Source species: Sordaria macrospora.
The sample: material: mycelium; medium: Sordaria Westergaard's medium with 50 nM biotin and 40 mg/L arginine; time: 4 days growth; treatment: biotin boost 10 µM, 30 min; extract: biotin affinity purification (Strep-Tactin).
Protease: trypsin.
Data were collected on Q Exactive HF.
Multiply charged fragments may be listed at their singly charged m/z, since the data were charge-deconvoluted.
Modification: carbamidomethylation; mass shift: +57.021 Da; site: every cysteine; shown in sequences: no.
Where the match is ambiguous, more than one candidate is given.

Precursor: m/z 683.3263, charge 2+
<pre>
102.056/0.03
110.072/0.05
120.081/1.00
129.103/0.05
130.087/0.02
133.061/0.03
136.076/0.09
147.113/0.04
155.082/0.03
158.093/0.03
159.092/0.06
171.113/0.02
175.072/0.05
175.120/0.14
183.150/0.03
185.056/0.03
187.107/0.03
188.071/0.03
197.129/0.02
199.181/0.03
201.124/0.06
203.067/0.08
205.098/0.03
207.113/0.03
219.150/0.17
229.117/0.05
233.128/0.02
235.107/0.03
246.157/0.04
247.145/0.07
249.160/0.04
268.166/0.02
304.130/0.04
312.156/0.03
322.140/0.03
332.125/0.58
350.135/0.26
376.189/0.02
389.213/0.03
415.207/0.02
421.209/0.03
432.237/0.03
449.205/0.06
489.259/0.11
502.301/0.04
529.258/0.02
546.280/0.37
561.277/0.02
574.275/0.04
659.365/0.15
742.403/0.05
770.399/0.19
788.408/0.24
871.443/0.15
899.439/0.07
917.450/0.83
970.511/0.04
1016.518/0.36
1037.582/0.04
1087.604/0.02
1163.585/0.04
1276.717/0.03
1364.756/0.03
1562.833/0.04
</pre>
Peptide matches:
#1 DSFVET[Formyl]LGGWAR (confidence 90%)
Modified residues: formylation on T6; Intensity explained: 82%; Cleavages seen: 10 of 11; Protein match: Biotin carboxylase (SMACR_09567, A0A8S8ZG96); Species: Sordaria macrospora; Neutral mass: 1364.638 Da
Identified fragments: 120.081 (imm. F), 917.450 (y8), 332.125 (b3-H2O), 546.280 (y5), 1016.518 (y9), 350.135 (b3), 788.408 (y7), 770.399 (y7-H2O), 219.150 (int FV-CO), 659.365 (y6), 175.120 (y1), 489.259 (y4), 203.067 (b2), 247.145 (int FV), 899.439 (y8-H2O), 201.124 (int VE-CO), 159.092 (imm. W), 449.205 (b4), 229.117 (int VE), 175.072 (a2), 1163.585 (y10), 246.157 (y2), 421.209 (a4), 235.107 (int SF), 207.113 (int SF-CO), 185.056 (b2-H2O), 432.237 (y3), 322.140 (a3), 158.093 (y1-NH3), 102.056 (imm. E), 529.258 (y5-NH3), 171.113 (int LG), 376.189 (int FVE), 415.207 (y3-NH3)